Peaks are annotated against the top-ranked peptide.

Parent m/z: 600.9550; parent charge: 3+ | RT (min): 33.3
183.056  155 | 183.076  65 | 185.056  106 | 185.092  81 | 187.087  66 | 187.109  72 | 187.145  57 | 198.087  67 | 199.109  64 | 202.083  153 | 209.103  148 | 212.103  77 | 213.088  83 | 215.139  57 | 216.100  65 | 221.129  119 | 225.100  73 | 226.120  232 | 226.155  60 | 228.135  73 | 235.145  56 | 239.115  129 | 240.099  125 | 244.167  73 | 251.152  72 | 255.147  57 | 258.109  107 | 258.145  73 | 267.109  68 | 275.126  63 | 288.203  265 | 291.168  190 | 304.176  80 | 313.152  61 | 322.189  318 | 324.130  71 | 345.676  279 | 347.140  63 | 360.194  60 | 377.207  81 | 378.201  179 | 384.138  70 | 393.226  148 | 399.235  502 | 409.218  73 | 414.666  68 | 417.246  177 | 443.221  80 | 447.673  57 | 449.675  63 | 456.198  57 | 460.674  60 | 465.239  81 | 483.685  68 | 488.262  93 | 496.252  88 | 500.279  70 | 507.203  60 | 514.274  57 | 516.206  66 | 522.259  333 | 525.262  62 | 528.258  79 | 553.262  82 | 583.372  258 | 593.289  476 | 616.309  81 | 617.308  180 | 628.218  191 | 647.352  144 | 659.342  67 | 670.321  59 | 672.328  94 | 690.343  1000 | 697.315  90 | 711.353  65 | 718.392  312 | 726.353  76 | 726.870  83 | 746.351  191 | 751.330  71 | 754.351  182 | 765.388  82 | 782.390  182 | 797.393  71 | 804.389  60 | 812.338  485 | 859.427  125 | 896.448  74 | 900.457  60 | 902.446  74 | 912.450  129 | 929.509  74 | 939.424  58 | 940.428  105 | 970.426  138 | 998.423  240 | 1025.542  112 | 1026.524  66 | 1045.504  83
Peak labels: internal-AGS-H2O at 198.087, internal-AGS at 216.100, internal-PAG at 226.120, y3 at 291.168, b3-H2O at 304.176, internal-PAGS at 313.152, b3 at 322.189, y8++ at 345.676, y4-H2O at 360.194, y4 at 378.201, b4 at 393.226, y5 at 465.239, y6 at 522.259, a5 at 525.262, b5 at 553.262, y7 at 593.289, y8-H2O at 672.328, y8 at 690.343, b7 at 697.315, b8 at 812.338, a9 at 970.426, b9 at 998.423
Best hit: LAHAC(+57.02)GSDWIPAGSSGSK (90%)
Taxon: Homo sapiens; Measured neutral mass: 1799.843 Da

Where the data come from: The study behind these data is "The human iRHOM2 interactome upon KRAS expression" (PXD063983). organism=Homo sapiens. Conditions of this sample: material: cells (anti-HA immunoprecipitate); genotype: HA-iRhom2 wild type; treatment: GFP control; medium: DMEM high glucose with 10% FBS; extract: anti-HA pull-down, on-bead tryptic digest. Proteins were digested with trypsin. The measurements used Q Exactive as the mass spectrometer and HCD for fragmentation.